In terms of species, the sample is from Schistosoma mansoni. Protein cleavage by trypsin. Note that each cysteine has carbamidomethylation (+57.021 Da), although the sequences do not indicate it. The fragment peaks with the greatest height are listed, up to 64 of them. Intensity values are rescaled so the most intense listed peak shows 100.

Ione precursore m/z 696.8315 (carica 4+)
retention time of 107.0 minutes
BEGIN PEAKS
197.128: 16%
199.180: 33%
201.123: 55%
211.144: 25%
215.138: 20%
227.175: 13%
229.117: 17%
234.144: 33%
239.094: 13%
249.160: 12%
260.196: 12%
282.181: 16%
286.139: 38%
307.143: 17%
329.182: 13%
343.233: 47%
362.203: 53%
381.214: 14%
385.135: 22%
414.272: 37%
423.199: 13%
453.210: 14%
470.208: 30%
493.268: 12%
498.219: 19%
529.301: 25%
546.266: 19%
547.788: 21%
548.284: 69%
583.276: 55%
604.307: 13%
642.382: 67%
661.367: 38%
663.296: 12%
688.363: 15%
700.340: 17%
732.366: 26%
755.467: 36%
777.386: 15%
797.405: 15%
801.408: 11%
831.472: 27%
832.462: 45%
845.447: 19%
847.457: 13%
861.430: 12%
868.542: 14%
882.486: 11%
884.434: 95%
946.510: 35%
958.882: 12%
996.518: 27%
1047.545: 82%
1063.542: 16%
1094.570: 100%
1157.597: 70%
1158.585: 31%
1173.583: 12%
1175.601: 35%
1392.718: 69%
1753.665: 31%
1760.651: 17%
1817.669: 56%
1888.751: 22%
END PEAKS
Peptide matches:
1) SIDHENFQCHM[+15.9949]TEDGVLILDAPVK, probability 90%
Cleavages seen: 10 of 23
Protein: Putative heat shock protein (G4V8X9)
Taxon: Schistosoma mansoni
Observed mass: 2783.297 Da
Ions assigned:
BEGIN PEAKS
197.128: 16% ?
199.180: 33% ?
201.123: 55% b2
211.144: 25% ?
215.138: 20% ?
227.175: 13% ?
229.117: 17% ?
234.144: 33% ?
239.094: 13% ?
249.160: 12% ?
260.196: 12% ?
282.181: 16% ?
286.139: 38% ?
307.143: 17% ?
329.182: 13% ?
343.233: 47% y3
362.203: 53% ?
381.214: 14% ?
385.135: 22% ?
414.272: 37% y4
423.199: 13% ?
453.210: 14% b4
470.208: 30% ?
493.268: 12% ?
498.219: 19% ?
529.301: 25% y5
546.266: 19% ?
547.788: 21% ?
548.284: 69% ?
583.276: 55% ?
604.307: 13% ?
642.382: 67% y6
661.367: 38% ?
663.296: 12% ?
688.363: 15% ?
700.340: 17% ?
732.366: 26% ?
755.467: 36% y7
777.386: 15% ?
797.405: 15% ?
801.408: 11% ?
831.472: 27% ?
832.462: 45% ?
845.447: 19% ?
847.457: 13% ?
861.430: 12% ?
868.542: 14% y8
882.486: 11% ?
884.434: 95% ?
946.510: 35% ?
958.882: 12% b16^2+
996.518: 27% ?
1047.545: 82% ?
1063.542: 16% ?
1094.570: 100% ?
1157.597: 70% ?
1158.585: 31% ?
1173.583: 12% ?
1175.601: 35% ?
1392.718: 69% ?
1753.665: 31% ?
1760.651: 17% b14
1817.669: 56% b15
1888.751: 22% ?
END PEAKS